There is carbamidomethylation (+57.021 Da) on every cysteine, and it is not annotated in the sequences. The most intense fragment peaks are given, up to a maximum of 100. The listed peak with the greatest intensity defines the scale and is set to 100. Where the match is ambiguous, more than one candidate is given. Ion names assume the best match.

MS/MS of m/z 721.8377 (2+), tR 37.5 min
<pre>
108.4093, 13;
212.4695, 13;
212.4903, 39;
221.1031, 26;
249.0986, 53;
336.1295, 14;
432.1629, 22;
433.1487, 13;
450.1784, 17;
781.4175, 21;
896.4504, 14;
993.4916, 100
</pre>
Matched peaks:
  221.1031 a2
  249.0986 b2
  336.1295 b3
  432.1629 b4-H2O
  433.1487 b4-NH3
  450.1784 b4
  781.4175 y7
  896.4504 y8
  993.4916 y9
Matches:
#1 (pyro)-QHSNPDASTIYAR, 90%
Calculated mass: 1441.6586 Da
Intensity explained: 81%
Cleavages seen: 5 of 12
Protein match: Htaa domain-containing protein (F6W70_11720, A0AAD3X0I5)
Precursor neutral mass: 1441.661 Da
Order taken from the database: Q1-H2, A7-R13

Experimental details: Sample organism: Microbacterium sp. Shotgun proteomics of the bacterium Microbacterium sp. Viu2A exposed to 10 µM uranyl nitrate versus an unexposed control. Cells were sampled 30 min, 4 h and 24 h after exposure, and proteins were identified against a database derived from the strain's complete genome. Experimental condition: strain: Viu2A. The peptides come from proteins digested with trypsin. MS instrument: Q Exactive HF.